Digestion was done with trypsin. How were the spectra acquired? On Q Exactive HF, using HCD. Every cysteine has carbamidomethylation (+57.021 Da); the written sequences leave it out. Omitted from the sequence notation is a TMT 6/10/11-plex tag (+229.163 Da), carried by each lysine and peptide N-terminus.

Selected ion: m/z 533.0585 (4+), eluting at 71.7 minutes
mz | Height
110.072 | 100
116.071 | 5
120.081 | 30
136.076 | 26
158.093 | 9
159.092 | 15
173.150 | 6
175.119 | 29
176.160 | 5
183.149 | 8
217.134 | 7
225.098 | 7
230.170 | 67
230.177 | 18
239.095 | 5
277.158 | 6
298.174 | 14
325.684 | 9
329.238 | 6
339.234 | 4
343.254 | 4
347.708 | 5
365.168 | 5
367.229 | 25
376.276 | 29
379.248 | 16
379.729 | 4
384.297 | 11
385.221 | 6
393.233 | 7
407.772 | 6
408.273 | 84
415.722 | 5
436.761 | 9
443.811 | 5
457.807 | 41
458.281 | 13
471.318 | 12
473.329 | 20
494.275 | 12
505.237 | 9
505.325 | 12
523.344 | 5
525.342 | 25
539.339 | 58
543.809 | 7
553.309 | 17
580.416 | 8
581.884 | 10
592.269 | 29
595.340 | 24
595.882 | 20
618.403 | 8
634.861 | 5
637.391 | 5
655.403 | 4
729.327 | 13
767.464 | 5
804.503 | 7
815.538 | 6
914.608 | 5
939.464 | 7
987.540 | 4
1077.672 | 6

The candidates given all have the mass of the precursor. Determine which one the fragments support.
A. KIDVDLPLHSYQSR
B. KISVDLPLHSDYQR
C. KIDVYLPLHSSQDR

C, which is KIDVYLPLHSSQDR.

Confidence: 99%
Peak assignments: {"110.072": "H immonium", "408.273": "b3++", "230.170": "cleaved tag", "539.339": "b5++", "457.807": "b4++", "592.269": "y5+", "175.119": "y1+", "136.076": "Y immonium", "595.882": "b6++", "729.327": "y6+", "505.237": "y4+", "158.093": "y1-NH3+", "939.464": "y8+", "225.098": "internal-HS", "1077.672": "b5+", "815.538": "b3+", "365.168": "y6++", "914.608": "b4+"}